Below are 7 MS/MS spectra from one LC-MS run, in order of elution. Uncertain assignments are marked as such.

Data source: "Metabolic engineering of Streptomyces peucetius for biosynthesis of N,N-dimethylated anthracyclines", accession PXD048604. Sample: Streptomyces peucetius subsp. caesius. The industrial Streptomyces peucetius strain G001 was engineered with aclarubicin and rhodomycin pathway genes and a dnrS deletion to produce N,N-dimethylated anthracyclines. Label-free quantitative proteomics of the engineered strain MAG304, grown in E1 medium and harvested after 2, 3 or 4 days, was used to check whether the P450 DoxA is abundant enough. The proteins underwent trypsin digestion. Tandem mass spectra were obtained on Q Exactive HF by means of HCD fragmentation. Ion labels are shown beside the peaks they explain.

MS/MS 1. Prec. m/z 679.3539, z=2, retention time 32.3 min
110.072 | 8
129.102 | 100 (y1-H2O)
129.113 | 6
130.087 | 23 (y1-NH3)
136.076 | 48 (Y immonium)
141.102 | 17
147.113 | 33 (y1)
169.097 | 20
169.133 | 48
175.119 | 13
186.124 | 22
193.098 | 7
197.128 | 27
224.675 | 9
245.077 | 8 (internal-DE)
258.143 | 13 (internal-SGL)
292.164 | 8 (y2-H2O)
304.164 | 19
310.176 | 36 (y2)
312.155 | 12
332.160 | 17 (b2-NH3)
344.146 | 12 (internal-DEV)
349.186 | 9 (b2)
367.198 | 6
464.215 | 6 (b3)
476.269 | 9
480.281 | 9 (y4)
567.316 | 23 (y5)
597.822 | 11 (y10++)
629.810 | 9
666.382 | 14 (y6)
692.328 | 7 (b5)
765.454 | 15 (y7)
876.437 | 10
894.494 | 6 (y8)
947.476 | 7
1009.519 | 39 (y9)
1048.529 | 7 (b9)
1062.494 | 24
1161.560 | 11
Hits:
1. YK[Carbamidomethyl]DEVVSGLYK, 0.65
2. [Carbamidomethyl]-YKDEVVSGLYK, 0.05
3. something unlisted, 0.30
Observed mass: 1356.693 Da

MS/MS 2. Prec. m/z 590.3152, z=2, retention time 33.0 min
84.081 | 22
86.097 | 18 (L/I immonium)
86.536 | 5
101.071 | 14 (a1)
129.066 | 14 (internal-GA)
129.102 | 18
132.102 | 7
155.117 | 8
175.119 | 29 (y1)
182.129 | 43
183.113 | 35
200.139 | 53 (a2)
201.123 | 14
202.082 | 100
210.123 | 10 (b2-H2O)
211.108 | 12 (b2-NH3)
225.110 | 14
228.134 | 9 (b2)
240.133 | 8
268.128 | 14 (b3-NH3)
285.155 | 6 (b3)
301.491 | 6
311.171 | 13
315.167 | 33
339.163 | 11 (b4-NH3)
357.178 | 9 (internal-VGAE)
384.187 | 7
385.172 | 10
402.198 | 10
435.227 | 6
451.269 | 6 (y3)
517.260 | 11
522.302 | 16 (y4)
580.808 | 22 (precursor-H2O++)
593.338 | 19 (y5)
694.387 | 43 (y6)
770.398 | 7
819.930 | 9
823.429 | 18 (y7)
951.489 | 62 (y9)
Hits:
1. QVGAETAAYLR selected as M+1, 0.99
Theoretical neutral mass: 1177.6091 Da
Observed mass: 1178.616 Da (M+1 peak)

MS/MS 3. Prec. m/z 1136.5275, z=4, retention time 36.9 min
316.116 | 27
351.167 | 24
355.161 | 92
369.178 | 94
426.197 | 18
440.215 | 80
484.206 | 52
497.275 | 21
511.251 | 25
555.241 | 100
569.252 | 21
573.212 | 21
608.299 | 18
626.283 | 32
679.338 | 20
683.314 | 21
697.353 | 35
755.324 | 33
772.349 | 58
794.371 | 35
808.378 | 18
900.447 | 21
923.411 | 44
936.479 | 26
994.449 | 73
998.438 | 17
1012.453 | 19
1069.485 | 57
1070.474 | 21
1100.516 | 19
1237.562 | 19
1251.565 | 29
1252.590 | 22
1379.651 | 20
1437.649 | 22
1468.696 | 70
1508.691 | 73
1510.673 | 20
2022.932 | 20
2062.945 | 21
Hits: unassigned
Observed mass: 4542.081 Da

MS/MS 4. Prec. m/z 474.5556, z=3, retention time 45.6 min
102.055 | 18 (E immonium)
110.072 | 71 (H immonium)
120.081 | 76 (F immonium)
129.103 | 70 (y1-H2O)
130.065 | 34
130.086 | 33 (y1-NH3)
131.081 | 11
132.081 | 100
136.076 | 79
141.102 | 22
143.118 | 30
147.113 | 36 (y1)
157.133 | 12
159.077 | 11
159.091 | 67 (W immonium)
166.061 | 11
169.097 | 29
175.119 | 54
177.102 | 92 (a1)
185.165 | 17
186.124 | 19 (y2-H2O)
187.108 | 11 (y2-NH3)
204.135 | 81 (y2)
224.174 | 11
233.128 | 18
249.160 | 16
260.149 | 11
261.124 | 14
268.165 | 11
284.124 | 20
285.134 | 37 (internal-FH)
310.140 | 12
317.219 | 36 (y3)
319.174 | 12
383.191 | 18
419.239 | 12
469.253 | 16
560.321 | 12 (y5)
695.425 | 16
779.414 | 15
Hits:
1. [Carbamidomethyl]-FFHEEDGWIGK, 0.20
2. FFH[Carbamidomethyl]EEDGWIGK, 0.10
3. something unlisted, 0.70
Observed mass: 1420.645 Da

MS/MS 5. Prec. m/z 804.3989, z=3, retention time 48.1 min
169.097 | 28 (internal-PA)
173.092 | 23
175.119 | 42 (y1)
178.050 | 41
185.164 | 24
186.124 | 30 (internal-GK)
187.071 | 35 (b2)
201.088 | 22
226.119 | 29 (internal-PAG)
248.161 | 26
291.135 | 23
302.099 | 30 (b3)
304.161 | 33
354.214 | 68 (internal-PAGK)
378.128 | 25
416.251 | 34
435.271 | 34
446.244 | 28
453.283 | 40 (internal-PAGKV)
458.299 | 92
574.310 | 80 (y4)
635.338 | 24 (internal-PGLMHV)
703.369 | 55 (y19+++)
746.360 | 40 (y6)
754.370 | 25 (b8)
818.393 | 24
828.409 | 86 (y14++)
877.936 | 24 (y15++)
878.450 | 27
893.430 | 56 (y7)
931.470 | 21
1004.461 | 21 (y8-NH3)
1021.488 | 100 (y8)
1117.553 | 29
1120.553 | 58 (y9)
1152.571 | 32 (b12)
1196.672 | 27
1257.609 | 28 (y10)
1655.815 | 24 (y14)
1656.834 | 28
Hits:
1. DADPAGKVPGLMHVQFGDYHVR selected as M+2, 0.99
Theoretical neutral mass: 2408.1695 Da
From protein: Inositol-3-phosphate synthase (OGH68_18540, A0ABY6I8E6)
Taxon: Streptomyces peucetius
Observed mass: 2410.175 Da (M+2 peak)

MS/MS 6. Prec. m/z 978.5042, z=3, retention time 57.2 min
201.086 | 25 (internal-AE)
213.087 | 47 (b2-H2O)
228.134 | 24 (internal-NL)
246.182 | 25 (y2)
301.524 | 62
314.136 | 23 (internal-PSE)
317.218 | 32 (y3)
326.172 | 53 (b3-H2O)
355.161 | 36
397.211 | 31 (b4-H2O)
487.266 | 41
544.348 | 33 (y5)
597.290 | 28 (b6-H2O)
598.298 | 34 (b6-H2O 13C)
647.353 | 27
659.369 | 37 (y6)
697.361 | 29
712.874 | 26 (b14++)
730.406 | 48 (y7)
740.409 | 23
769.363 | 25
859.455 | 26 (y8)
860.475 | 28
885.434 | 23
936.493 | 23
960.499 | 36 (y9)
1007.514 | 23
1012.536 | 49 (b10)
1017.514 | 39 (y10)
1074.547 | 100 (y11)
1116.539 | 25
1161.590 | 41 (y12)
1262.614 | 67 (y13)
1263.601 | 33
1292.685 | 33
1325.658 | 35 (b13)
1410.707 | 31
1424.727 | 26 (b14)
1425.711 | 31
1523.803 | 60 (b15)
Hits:
1. ETLAEALGARPSEVVFTSGGTEADNLAVK selected as M+1, 0.99
Theoretical neutral mass: 2931.4825 Da
From protein: Cysteine desulfurase (OGH68_25905, A0ABY6ICX7)
Taxon: Streptomyces peucetius
Observed mass: 2932.491 Da (M+1 peak)

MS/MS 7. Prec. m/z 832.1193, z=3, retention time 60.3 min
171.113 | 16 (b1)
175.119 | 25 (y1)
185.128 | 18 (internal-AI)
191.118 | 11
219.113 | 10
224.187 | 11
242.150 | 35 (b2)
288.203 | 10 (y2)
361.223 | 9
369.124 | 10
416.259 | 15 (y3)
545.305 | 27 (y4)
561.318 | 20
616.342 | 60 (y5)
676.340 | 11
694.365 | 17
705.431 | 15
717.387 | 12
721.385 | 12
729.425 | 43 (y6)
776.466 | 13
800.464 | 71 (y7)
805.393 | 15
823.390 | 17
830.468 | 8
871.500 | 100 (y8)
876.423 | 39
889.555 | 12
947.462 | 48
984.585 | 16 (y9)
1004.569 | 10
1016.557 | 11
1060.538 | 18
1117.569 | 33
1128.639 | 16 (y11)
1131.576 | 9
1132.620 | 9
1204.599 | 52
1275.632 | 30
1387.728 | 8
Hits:
1. [Carbamidomethyl]-LAVPVMAAAIDQEGSIAAIAEQLR, 0.65
2. something unlisted, 0.35
Observed mass: 2493.336 Da